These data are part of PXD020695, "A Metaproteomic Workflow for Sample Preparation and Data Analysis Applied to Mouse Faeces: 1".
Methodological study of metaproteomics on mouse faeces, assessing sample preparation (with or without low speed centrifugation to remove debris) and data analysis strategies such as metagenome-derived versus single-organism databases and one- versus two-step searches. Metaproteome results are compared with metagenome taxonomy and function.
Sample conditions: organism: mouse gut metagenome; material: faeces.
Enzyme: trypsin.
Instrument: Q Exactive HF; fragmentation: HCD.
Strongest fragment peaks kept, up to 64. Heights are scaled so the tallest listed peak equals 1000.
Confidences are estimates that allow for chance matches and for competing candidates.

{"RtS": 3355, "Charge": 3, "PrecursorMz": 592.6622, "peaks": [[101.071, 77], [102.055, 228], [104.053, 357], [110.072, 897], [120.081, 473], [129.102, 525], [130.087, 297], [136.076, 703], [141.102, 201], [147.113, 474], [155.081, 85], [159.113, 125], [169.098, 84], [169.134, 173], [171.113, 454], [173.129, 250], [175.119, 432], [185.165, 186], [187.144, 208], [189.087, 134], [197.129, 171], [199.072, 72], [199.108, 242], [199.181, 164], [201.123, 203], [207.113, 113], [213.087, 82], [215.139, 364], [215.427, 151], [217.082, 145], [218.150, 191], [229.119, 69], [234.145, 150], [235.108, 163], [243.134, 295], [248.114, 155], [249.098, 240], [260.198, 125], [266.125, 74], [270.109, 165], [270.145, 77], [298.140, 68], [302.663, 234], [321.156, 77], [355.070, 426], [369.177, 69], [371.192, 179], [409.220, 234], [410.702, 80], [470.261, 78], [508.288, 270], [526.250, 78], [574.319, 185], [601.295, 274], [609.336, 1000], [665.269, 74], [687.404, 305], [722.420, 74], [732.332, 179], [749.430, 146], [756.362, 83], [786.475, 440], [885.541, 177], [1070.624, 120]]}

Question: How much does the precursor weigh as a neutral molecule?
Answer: By the relation M = (m/z − 1.00728) × 3, M is 1774.965 Da.

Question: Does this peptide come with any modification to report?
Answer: No reportable modification.

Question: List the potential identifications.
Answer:
1. TPAEAVHNAVVLEQVAK (secure, 99%)

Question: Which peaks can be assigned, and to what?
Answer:
101.071,imm Q
102.055,imm E
110.072,imm H
129.102,y1-H2O
130.087,y1-NH3
147.113,y1
159.113,y3 2+
171.113,a2
199.108,b2
201.123,y2-NH3
218.150,y2
270.145,b3
298.140,int. PAE
369.177,int. PAEA
371.192,int. LEQ
410.702,b8 2+
470.261,int. VLEQ
574.319,y5
687.404,y6
786.475,y7
885.541,y8
1070.624,y10

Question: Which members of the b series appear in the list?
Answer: b2, b3 and b8.

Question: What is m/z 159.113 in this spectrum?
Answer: m/z 159.113 is labelled y3 2+, which refers to the last 3 residues (VAK), charge 2+.

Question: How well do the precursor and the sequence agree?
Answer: Using the theoretical m/z of 592.6599, one obtains an error of +3.9 ppm.